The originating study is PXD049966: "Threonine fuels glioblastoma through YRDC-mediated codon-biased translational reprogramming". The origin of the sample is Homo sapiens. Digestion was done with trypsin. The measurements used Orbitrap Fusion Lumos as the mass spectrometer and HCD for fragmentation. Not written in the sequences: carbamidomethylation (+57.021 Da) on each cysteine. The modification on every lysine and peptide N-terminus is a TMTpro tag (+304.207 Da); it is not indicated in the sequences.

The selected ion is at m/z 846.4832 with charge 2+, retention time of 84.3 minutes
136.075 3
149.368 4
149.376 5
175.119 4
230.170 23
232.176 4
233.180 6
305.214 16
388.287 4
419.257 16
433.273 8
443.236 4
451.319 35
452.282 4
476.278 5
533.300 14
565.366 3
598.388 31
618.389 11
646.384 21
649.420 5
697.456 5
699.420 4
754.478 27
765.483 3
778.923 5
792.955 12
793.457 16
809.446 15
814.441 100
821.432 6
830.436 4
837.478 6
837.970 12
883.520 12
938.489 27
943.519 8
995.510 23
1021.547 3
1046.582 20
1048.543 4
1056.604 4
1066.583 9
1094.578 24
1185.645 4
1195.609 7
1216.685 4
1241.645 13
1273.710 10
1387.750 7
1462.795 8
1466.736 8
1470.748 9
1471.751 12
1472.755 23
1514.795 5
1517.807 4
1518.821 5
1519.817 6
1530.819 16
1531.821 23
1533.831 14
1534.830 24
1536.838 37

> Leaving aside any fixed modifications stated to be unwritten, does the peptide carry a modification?
No reportable modification.

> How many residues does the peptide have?
Length: 10 residues.

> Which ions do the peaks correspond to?
immonium Y	136.075
intact tag	305.214
b1	419.257
y1	451.319
b2	476.278
b3	533.300
y2	598.388
a4	618.389
b4	646.384
y3	697.456
y4	754.478
b5	809.446
prec-H2O 2+	837.478
prec-NH3 2+	837.970
y5	883.520
b6	938.489
b7	995.510
y6	1046.582
a8	1066.583
b8	1094.578
y8	1216.685
b9	1241.645
y9	1273.710

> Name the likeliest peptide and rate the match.
NGGIYEGVFK
Confidence: 99%
Probable co-eluting peptide: QFSYLIENM[Oxidation]AR (2+, m/z 846.44): y1 175.119, b4 830.436, b5 943.519, b6 1056.604, b7 1185.645